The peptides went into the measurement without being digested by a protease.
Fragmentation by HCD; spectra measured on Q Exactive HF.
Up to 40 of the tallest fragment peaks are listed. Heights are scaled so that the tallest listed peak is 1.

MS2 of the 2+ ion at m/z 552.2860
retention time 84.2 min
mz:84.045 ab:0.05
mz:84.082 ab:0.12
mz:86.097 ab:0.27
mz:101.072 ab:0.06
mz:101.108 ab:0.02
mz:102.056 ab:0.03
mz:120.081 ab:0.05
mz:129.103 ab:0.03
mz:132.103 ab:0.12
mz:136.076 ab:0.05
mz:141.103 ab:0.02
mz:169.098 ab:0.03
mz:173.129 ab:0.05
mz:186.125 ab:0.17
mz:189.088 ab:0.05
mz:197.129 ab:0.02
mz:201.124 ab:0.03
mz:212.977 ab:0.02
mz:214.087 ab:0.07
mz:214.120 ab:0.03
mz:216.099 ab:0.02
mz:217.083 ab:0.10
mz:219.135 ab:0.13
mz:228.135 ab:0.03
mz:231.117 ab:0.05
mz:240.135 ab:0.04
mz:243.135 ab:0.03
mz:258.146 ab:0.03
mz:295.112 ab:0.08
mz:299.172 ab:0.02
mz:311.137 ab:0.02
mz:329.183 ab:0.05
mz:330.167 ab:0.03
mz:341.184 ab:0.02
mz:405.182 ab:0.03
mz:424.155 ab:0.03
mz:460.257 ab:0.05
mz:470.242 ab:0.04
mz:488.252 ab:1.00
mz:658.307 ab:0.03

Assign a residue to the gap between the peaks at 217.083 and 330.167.
Here the gap is 113.084, a match for leucine or isoleucine (L/I) with its residue mass of 113.084.

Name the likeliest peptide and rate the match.
SEIEQAVQSL (high)

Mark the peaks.
132.103 = y(1), 219.135 = y(2), 217.083 = b(2), 330.167 = b(3), 658.307 = b(6), 201.124 = y(2)-H2O, 329.183 = y(3)-H2O, 189.088 = a(2), 299.172 = internal QAV, 84.045 = imm. E-H2O, 86.097 = imm. L/I, 101.072 = imm. Q, 102.056 = imm. E